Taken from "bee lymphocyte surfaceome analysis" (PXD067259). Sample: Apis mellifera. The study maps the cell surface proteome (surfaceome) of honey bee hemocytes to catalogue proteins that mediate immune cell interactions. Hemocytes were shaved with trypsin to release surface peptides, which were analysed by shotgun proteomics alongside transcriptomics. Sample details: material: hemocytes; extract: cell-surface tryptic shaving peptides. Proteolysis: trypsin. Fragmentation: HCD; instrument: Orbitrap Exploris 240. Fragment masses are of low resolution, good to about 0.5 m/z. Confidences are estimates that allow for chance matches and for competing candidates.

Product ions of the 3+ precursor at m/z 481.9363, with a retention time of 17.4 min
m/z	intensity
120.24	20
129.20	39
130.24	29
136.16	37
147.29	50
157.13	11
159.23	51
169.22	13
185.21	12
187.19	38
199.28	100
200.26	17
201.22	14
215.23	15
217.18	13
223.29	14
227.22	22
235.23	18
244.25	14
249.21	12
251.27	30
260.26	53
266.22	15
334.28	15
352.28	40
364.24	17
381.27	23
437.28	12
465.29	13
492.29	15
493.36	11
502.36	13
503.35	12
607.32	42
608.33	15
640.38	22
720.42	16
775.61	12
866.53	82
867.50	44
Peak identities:
y1 +K 147.29
y2 +L 260.26
y4 +QD 503.35
y5 +H 640.38
y7 +PE 866.53
y8^2 +H 502.36
b2 +LL 227.22
y1-H2O 129.20
a2 199.28
y7 13C 867.50
Proposed peptides:
1) LLTLHPEHQDLK (99%)
Modified residues: none
Chemical formula: C65H106N18O19
Calculated monoisotopic mass: 1442.7882 Da
Precursor error: -0.8 ppm
Bond coverage: 7 of 11
Species: Apis mellifera
Precursor neutral mass: 1442.787 Da
Order taken from the database: T3-L4, P6-E7, Q9-D10